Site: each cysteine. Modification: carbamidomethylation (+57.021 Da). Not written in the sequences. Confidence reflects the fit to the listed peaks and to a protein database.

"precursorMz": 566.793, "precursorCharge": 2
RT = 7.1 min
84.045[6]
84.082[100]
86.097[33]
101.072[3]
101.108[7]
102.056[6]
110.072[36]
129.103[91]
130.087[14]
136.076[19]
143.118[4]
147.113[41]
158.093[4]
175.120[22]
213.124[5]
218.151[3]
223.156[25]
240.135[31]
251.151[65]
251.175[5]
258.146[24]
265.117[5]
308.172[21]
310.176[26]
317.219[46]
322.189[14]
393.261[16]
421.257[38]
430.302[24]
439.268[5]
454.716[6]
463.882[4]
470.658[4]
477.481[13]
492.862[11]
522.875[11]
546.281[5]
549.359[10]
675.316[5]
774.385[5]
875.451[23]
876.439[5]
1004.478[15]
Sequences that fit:
* KETVESHFR (confidence 99%)
Molecular formula: C49H77N15O16; Source protein: Mechanosensitive cation channel TMEM63A (Tmem63a, Q91YT8); Location: 240-248; Measured neutral mass: 1131.571 Da
Fragment annotation: [(84.045, "imm. E-H2O"), (84.082, "imm. K-NH3"), (101.108, "a1"), (102.056, "imm. E"), (110.072, "imm. H"), (158.093, "y1-NH3"), (175.120, "y1"), (240.135, "b2-H2O"), (258.146, "b2"), (322.189, "y2"), (546.281, "y4"), (675.316, "y5"), (774.385, "y6"), (875.451, "y7"), (1004.478, "y8")]

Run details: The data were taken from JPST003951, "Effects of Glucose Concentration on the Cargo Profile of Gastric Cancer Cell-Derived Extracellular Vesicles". The sample originates from Mus musculus. Experimental condition: strain: GAN-KP gastric cancer cells; material: extracellular vesicles from conditioned medium. Proteins were proteolysed with trypsin. Recorded on Q Exactive.